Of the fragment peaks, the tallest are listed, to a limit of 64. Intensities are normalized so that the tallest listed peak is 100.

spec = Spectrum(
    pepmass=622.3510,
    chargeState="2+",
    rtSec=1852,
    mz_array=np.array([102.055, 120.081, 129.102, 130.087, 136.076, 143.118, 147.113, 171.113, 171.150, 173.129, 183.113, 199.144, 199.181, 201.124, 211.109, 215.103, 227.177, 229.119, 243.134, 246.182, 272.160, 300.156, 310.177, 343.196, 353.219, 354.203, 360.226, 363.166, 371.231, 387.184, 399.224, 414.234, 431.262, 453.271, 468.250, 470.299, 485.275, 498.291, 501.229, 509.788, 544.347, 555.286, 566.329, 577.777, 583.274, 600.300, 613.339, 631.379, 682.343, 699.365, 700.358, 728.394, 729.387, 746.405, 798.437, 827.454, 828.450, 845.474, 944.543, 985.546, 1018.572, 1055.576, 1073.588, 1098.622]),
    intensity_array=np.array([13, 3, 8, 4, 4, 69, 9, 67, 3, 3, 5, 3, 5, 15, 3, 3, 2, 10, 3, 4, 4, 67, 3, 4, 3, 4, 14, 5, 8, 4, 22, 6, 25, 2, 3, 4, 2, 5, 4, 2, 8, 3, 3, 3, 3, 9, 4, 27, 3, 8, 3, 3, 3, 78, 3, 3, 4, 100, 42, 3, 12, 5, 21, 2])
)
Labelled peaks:
147.113	y(1) +K
246.182	y(2) +V
360.226	y(3) +N
431.262	y(4) +A
544.347	y(5) +I
631.379	y(6) +S
746.405	y(7) +D
845.474	y(8) +V
944.543	y(9) +V
1073.588	y(10) +E
171.113	b(2) +GL
300.156	b(3) +E
399.224	b(4) +V
498.291	b(5) +V
700.358	b(7) +DS
129.102	y(1)-H2O
130.087	y(1)-NH3
343.196	y(3)-NH3
414.234	y(4)-NH3
728.394	y(7)-H2O
828.450	y(8)-NH3
1055.576	y(10)-H2O
682.343	b(7)-H2O
143.118	a(2)
272.160	a(3)
371.231	a(4)
470.299	a(5)
613.339	prec-H2O++
171.150	int(VV-CO)
173.129	int(SI-CO)
183.113	int(SI-H2O)
199.144	int(VV)
201.124	int(SI)
211.109	int(EV-H2O)
215.103	int(VD)
229.119	int(EV)
243.134	int(LE)
102.055	Imm-E
Peptide call: GLEVVDSIANVK - confident, 99%
Mods: none | Formula: C54H94N14O19 | Error: +4.4 ppm | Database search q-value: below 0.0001 | Taxon: Cellulophaga lytica | Precursor neutral mass: 1242.687 Da

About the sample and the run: The study covers Cellulophaga lytica and Pseudosulfitobacter pseudonitzschiae. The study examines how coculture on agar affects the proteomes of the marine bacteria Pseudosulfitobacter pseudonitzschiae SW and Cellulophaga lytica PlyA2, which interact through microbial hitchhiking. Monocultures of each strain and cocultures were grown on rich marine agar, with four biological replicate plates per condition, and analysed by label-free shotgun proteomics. The proteins were cleaved with trypsin. MS/MS on Orbitrap Exploris 480, fragmentation by HCD.